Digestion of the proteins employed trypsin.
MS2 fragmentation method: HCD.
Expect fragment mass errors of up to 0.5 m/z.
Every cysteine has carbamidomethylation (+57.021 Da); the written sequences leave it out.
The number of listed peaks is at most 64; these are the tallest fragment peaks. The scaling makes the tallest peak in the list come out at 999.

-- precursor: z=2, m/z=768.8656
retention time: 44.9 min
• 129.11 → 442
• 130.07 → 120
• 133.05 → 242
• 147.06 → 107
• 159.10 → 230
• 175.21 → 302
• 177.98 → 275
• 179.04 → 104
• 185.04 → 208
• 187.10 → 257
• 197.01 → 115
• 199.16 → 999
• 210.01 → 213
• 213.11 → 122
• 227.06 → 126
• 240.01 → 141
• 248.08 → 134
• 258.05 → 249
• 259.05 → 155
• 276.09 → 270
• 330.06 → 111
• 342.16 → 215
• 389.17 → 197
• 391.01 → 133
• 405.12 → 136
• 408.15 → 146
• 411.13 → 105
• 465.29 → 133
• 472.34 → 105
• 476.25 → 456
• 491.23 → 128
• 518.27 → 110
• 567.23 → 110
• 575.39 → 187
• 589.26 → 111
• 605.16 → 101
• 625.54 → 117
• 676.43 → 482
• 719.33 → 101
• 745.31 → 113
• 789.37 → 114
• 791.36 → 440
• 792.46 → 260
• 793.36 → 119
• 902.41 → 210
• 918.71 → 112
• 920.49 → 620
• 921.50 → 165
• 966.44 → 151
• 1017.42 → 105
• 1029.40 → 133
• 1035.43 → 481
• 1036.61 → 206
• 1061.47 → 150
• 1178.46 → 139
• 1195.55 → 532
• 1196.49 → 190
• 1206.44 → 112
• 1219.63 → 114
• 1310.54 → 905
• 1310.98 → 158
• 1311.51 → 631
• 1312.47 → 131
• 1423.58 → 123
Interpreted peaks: y1 +R 175.21, y3 +TI 389.17, y4 +S 476.25, y5 +V 575.39, y6 +T 676.43, y7 +D 791.36, y8 +E 920.49, y9 +D 1035.43, y9++ 518.27, y10 +C 1195.55, y11 +D 1310.54, y12 +L 1423.58, b2 +LL 227.06, b3 +D 342.16, b9 1061.47, y8-H2O 902.41, y9-H2O 1017.42, y10-NH3 1178.46, a2 199.16, a5 589.26, y7 M+1 792.46, y8 M+1 921.50, y9 M+1 1036.61, y10 M+1 1196.49
Leading candidate: LLDCDEDTVSTIR - very high
Chemical formula: C62H105N17O26S
Theoretical neutral mass: 1535.7137 Da
Error: +1.9 ppm
Cleavages seen: 11 of 12
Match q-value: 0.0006
Neutral mass: 1535.717 Da
Peptide ends: one end was not made by the enzyme